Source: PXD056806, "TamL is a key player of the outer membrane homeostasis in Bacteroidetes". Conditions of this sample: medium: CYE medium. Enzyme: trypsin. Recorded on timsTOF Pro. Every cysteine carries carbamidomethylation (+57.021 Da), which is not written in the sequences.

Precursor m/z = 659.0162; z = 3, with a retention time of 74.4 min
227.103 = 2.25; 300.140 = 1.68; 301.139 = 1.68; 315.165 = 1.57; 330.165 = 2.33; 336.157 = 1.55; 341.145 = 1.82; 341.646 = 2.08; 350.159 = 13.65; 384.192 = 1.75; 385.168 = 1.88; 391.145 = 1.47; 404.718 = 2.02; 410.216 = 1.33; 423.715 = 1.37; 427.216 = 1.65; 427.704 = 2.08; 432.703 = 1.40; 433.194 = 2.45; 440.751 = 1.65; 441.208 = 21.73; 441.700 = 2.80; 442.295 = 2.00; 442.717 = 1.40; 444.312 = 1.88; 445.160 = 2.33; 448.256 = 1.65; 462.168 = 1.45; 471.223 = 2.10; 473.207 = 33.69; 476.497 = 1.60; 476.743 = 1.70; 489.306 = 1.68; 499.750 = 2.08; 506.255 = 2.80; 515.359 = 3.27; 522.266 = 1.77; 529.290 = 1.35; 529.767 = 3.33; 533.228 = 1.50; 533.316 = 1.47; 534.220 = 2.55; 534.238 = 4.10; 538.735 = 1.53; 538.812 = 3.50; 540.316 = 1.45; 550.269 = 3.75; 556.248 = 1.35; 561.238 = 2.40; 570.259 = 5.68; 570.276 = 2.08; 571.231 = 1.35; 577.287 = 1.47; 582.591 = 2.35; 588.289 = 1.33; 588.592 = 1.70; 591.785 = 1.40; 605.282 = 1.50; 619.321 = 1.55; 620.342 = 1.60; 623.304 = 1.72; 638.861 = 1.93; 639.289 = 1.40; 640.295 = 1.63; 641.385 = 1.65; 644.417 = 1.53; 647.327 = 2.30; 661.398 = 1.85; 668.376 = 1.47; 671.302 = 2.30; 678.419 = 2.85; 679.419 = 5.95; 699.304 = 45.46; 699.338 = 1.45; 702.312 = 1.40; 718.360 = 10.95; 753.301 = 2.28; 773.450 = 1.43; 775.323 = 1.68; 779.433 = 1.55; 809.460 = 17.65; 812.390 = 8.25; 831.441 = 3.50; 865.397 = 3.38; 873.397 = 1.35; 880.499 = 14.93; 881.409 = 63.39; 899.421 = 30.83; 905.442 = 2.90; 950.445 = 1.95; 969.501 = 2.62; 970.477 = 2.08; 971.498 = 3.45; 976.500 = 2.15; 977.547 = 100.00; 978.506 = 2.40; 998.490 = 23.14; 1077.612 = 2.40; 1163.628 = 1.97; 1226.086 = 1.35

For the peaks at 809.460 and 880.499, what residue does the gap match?
For a gap of 71.039, the match is alanine (A), with residue mass 71.037.

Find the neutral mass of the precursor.
1974.027 Da = 3 × (m/z − 1.00728).

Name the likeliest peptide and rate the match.
RSNDPELSVPAMYALALK
Confidence in the match: 99%

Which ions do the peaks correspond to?
mz,ion
227.103,int PE
300.140,int PAM
330.165,int ELS
341.145,b6-H2O++
341.646,b6-NH3++
350.159,b6++
427.216,int PELS
440.751,y8++
441.208,b8-H2O++
441.700,b8-NH3++
444.312,y4
473.207,b4
499.750,b9++
515.359,y5
534.238,int PAMYA
538.812,y10++
570.259,b5
638.861,y12++
647.327,int PAMYAL
661.398,y6-NH3
678.419,y6
699.304,b6
809.460,y7
812.390,b7
880.499,y8
881.409,b8-H2O
899.421,b8
977.547,y9
998.490,b9

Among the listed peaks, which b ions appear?
b4, b5, b6, b7, b8 and b9.

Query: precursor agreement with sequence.
Calculated m/z 659.0154 implies an error of +1.2 ppm.